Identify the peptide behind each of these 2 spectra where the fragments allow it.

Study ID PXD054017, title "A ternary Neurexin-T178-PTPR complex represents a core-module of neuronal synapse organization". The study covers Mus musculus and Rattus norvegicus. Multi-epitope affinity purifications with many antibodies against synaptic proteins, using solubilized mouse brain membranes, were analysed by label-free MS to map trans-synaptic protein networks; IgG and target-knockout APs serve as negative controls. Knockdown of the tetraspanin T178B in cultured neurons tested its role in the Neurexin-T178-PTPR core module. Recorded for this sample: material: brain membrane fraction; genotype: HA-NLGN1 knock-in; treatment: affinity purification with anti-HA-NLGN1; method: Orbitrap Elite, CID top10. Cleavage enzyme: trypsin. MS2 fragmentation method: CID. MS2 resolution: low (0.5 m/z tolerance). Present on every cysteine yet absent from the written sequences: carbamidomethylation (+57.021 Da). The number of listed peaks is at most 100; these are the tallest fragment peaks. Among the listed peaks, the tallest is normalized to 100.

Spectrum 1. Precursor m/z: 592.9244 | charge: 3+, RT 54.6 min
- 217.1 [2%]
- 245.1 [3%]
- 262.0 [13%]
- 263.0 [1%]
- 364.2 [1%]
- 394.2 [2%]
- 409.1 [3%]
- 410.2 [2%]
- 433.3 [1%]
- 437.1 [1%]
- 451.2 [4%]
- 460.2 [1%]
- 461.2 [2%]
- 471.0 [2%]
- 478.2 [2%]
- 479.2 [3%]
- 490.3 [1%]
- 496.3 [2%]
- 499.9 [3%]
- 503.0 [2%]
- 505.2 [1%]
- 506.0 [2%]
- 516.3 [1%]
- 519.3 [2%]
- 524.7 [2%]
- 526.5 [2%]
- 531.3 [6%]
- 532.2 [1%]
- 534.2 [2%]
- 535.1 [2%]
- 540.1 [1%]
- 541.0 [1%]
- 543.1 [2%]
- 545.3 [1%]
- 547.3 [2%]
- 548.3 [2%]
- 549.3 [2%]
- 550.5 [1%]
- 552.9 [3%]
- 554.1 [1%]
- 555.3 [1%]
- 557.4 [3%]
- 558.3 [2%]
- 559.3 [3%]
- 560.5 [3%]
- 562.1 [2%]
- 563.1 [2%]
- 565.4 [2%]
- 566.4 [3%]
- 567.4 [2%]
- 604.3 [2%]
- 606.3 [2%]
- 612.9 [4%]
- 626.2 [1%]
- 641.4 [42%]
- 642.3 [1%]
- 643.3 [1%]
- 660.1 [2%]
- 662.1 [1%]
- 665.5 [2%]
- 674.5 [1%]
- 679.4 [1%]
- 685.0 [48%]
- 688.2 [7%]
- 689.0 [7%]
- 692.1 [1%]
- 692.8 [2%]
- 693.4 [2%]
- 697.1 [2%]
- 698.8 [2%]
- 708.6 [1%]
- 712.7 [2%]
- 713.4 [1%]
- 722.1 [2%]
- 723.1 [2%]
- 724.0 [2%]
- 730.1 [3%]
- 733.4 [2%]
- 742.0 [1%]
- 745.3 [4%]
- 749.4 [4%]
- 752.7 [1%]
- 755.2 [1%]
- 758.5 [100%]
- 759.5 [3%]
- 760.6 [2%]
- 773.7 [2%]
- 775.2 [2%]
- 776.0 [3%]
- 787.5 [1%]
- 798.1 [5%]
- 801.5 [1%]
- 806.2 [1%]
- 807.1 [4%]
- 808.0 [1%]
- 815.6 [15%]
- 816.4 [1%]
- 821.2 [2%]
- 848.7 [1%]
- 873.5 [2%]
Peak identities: 519.3 = y4+, 531.3 = y9++, 612.9 = y10++, 641.4 = y11++, 685.0 = y12++, 758.5 = y13++, 262.0 = b2+, 409.1 = b3+, 245.1 = b2-NH3+, 478.2 = b4-H2O+, 479.2 = b4-NH3+, 815.6 = y14++ or b14++
Best candidate: FNFSGYGMGHCLQMK (almost certain)

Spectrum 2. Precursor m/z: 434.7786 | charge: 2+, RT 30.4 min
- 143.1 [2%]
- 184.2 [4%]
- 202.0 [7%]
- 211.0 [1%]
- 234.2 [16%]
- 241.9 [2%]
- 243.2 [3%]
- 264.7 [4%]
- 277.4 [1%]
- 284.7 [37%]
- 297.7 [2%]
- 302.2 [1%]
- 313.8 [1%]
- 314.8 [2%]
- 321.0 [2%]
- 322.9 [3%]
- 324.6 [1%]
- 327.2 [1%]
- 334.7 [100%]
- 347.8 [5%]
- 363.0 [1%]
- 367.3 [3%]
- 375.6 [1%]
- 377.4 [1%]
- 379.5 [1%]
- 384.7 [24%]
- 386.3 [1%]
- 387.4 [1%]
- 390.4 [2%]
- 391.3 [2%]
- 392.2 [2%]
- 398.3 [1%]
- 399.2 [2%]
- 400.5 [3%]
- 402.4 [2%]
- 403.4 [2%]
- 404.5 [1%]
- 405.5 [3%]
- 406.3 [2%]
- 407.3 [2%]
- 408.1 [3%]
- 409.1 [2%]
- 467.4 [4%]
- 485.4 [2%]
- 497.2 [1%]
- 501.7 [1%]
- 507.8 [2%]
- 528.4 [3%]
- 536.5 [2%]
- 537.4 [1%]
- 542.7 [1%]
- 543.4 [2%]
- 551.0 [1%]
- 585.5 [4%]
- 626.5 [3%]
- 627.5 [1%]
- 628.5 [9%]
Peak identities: nothing assigned
Best candidate: none found